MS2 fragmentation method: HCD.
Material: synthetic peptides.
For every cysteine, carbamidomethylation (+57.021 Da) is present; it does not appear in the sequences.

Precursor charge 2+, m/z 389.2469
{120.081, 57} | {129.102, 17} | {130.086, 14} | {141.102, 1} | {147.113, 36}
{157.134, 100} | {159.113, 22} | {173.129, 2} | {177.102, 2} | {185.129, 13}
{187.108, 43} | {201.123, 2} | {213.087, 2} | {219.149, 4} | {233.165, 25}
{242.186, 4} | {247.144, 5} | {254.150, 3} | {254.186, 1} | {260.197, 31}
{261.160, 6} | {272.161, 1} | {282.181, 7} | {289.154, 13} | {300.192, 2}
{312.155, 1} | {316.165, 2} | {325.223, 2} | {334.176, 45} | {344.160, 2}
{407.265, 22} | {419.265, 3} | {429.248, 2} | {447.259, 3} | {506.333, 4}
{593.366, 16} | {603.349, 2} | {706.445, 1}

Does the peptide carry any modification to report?
No reportable modification.

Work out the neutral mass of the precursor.
Using (m/z − 1.00728) × 2, the mass is 776.479 Da.

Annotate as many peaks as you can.
147.113 y1, 260.197 y2, 407.265 y3, 506.333 y4, 593.366 y5, 706.445 y6, 185.129 b2, 272.161 b3, 129.102 y1-18, 130.086 y1-17, 242.186 y2-18, 254.150 b3-18, 157.134 a2, 159.113 int SV-28, 173.129 int LS-28, 187.108 int SV, 201.123 int LS, 219.149 int VF-28, 233.165 int FI-28, 247.144 int VF, 261.160 int FI, 282.181 int LSV-18, 300.192 int LSV, 316.165 int SVF-18, 334.176 int SVF, 447.259 int LSVF, 120.081 imm. F

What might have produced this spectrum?
ALSVFIK
Reliability: high
Also possible: none

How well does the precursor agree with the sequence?
Referenced to the computed m/z of 389.2471, the error is -0.5 ppm.